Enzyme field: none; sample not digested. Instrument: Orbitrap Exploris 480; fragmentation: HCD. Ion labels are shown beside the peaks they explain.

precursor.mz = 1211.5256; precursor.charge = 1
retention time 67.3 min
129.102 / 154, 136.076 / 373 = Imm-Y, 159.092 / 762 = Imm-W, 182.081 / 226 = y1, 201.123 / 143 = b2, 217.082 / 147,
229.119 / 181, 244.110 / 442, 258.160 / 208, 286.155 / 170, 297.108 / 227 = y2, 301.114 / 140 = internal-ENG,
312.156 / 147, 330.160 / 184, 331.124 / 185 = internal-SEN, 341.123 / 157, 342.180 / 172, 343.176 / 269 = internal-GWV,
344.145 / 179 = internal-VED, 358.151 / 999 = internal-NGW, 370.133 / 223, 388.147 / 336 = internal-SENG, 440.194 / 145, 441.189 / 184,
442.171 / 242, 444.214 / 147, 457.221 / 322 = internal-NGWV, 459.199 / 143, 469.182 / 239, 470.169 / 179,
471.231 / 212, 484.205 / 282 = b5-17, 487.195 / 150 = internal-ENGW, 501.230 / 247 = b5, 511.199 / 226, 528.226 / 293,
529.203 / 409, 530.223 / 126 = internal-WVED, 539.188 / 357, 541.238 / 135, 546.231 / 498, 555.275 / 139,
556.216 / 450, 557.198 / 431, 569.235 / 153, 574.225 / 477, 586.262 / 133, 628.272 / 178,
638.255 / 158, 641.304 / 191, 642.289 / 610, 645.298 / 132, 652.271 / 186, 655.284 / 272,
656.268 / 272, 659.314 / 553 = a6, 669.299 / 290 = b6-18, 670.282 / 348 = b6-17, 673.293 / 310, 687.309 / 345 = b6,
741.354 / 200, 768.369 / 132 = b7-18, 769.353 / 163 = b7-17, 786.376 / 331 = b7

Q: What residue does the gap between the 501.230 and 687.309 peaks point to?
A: Difference 186.079, in line with tryptophan (W) (residue mass 186.079).

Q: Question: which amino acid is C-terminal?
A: That is tyrosine (Y).

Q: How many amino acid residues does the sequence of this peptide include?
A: 10 residues long.

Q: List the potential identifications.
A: ISENGWVEDY, probability 0.99

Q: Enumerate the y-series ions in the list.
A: y1 and y2.